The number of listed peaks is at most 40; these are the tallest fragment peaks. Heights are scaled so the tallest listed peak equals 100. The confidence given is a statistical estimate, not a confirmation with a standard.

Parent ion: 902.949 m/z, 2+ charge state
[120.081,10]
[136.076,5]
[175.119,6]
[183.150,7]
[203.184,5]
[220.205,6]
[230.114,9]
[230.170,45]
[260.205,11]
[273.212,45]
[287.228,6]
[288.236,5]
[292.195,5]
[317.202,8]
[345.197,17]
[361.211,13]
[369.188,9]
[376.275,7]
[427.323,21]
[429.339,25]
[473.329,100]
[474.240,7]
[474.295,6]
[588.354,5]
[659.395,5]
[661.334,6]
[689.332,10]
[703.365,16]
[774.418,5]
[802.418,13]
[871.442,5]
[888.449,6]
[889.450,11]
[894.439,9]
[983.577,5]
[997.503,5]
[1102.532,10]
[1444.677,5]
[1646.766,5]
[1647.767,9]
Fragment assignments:
175.119,y1
1102.532,y9
1444.677,y12
361.211,b1
474.295,b2
703.365,b4
997.503,b6
369.188,y3-NH3
894.439,p-NH3++
120.081,imm F
230.170,whole tag
Candidate peptides:
  [+229.1629]-MLNDFFFSTSPNR, probability 0.99
Elemental formula: C79[13C]4H122N19[15N]O23S | Cleavages seen: 5 of 12 | Neutral mass: 1803.883 Da | Specificity: one end was not made by the enzyme

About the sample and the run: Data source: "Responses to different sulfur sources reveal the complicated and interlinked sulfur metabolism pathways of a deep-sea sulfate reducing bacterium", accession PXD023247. The sample was obtained from Oceanidesulfovibrio marinus. Sample details: run type: fraction series; strain: CS1; material: cells. The protease used was trypsin. Instrument: Q Exactive Plus, HCD.